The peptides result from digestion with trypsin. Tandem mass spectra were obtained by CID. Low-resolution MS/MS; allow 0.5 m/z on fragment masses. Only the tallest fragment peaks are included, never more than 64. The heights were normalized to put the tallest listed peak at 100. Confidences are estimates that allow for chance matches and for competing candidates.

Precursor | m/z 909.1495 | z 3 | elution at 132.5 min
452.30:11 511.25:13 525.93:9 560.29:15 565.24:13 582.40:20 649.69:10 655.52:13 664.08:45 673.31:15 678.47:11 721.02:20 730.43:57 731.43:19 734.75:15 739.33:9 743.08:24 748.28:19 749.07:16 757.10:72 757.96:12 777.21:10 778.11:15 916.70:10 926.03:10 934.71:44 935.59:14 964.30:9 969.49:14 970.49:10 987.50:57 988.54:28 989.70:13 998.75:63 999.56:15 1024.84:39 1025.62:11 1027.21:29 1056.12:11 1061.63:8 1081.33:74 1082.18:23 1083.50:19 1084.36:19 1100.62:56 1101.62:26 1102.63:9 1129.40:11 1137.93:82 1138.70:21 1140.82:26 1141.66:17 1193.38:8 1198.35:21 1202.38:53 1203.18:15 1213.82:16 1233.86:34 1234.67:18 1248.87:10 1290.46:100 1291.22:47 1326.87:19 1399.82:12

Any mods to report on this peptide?
No modification to report.

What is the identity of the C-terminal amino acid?
Lysine, symbol K.

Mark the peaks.
y(5) 560.29 | y(6) +L 673.31 | y(7) +G 730.43 | y(9) +EQ 987.50 | y(10) +L 1100.62 | y(11) +L 1213.82 | y(12) +W 1399.82 | y(15)²⁺ +RLY 916.70 | y(17)²⁺ +TD 1024.84 | y(18)²⁺ +L 1081.33 | y(19)²⁺ +I 1137.93 | y(20)²⁺ +E 1202.38 | b(4) 452.30 | b(5) +I 565.24 | b(6) +L 678.47 | b(9)²⁺ +TDR 525.93 | b(10)²⁺ +L 582.40 | b(11) +Y 1326.87 | b(11)²⁺ 664.08 | b(12)²⁺ +W 757.10 | b(15)²⁺ +LLE 934.71 | b(16)²⁺ +Q 998.75 | b(17)²⁺ +G 1027.21 | b(19)²⁺ +LN 1140.82 | b(20)²⁺ +D 1198.35 | b(21)²⁺ +A 1233.86 | b(22)²⁺ +I 1290.46 | y(9)-H2O 969.49 | b(18)²⁺ or y(10)-NH3 1083.50 | y(7) isotope 731.43 | y(9)-H2O isotope 970.49 | y(9) isotope 988.54 | y(10) isotope 1101.62

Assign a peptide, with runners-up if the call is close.
ANHEILTDRLYWLLEQGLNDAIK [0.99]

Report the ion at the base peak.
Ion b(22)²⁺ is the peak at m/z 1290.46: the first 22 residues (ANHEILTDRLYWLLEQGLNDAI), charge 2+.

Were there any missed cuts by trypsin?
1 missed, following R9.

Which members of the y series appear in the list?
y5, y6, y7, y9, y10, y11, y12, y15, y17, y18, y19 and y20.